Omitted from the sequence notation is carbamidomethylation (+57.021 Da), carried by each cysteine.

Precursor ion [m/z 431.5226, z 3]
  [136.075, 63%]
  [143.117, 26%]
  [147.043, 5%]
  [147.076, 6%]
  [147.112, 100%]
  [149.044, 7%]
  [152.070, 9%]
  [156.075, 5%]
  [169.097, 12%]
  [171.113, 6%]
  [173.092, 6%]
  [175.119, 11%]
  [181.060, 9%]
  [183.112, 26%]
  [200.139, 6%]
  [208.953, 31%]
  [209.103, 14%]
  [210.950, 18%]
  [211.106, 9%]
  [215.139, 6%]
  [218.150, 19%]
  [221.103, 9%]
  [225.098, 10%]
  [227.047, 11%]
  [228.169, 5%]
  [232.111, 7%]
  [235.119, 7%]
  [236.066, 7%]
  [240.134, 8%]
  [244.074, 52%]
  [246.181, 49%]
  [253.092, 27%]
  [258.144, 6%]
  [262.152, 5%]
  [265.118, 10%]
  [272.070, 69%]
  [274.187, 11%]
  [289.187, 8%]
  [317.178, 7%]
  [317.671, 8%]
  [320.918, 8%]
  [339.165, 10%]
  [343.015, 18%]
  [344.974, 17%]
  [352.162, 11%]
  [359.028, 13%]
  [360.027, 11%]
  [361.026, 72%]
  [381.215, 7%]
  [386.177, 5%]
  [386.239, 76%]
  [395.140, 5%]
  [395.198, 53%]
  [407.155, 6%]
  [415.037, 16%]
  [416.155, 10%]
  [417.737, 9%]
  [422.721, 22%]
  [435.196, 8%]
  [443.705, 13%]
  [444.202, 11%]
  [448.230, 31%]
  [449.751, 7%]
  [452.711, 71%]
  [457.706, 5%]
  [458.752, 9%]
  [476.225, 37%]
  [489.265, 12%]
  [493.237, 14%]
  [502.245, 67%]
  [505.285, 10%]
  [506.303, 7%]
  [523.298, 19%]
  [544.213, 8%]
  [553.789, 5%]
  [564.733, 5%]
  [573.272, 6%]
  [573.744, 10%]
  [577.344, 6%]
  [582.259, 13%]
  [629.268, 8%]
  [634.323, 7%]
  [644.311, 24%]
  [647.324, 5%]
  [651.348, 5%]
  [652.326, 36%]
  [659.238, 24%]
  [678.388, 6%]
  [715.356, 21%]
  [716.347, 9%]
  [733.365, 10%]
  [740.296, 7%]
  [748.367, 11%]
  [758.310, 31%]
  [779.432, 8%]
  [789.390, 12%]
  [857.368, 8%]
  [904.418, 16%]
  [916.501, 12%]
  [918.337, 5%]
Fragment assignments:
y1 147.112
y7²⁺ 452.711
b2-H2O 272.070
y8²⁺ 502.245
imm Y 136.075
y6²⁺ 395.198
y2 246.181
y5 652.326
y7 904.418
y8-H2O²⁺ 493.237
y9²⁺ 582.259
y7-H2O²⁺ 443.705
y6 789.390
y4 489.265
y7-NH3²⁺ 444.202
int(VDH) 352.162
y9-NH3²⁺ 573.744
int(DHY) 416.155
int(HYNE) 544.213
y5-H2O 634.323
int(YNE) 407.155
y2-H2O 228.169
b7 918.337
Likeliest peptide: ECVDHYNEVK
Conf.: 99%
Modified residues: only the fixed ones | Formula: C54H81N15O20S | Theoretical neutral mass: 1291.5503 Da | Explained intensity: 38% | Backbone bonds with an ion: 9 of 9 | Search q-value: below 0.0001 | Neutral mass: 1291.546 Da | Stretches of unproven order: none

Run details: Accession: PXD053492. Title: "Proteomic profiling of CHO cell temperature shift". Sample: Cricetulus griseus. Recorded for this sample: strain: CHO-K1 (monoclonal antibody producing); material: cells; medium: SFM-II; treatment: 37 °C (no shift). Proteins were cut into peptides with trypsin. Which instrument and fragmentation? Orbitrap Eclipse and HCD.